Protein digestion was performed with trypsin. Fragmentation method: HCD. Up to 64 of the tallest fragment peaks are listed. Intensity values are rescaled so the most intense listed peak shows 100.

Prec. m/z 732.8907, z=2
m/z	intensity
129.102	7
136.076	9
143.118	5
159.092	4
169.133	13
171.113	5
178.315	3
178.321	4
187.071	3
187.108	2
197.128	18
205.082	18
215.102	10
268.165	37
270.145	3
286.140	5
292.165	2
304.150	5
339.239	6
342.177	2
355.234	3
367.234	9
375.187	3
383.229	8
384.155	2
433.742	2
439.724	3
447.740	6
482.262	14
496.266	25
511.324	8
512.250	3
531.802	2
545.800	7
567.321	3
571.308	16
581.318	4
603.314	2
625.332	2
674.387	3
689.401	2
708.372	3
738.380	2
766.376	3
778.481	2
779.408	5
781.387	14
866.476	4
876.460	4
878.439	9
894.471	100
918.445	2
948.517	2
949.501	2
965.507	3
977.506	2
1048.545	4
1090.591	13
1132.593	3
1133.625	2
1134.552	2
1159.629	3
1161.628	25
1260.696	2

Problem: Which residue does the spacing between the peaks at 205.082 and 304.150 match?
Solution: The spacing comes out at 99.068. That corresponds to valine (V), residue mass 99.068.

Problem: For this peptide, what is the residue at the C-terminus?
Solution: Alanine [A].

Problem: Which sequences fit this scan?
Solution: YGYKPTAIPVAVDA, 99%

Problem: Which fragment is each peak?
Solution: immonium Y = 136.076, internal VA-CO = 143.118, internal PV-CO = 169.133, internal VA = 171.113, y2-H2O = 187.071, internal VD-CO = 187.108, internal PV = 197.128, y2 = 205.082, internal VD = 215.102, internal PVA = 268.165, internal PTA = 270.145, y3-H2O = 286.140, internal YK = 292.165, y3 = 304.150, internal PVAV = 367.234, y4 = 375.187, internal PTAI = 383.229, b3 = 384.155, b8++ = 447.740, internal PVAVD = 482.262, b9++ = 496.266, b4 = 512.250, b10++ = 545.800, y6 = 571.308, b11++ = 581.318, b7 = 781.387, a8 = 866.476, b8-H2O = 876.460, b8 = 894.471, b10 = 1090.591, b11 = 1161.628, b12 = 1260.696

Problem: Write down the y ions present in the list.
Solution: y2, y3, y4 and y6.

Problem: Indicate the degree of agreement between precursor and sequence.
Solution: Compared with the calculated m/z (732.8903), the error amounts to +0.6 ppm.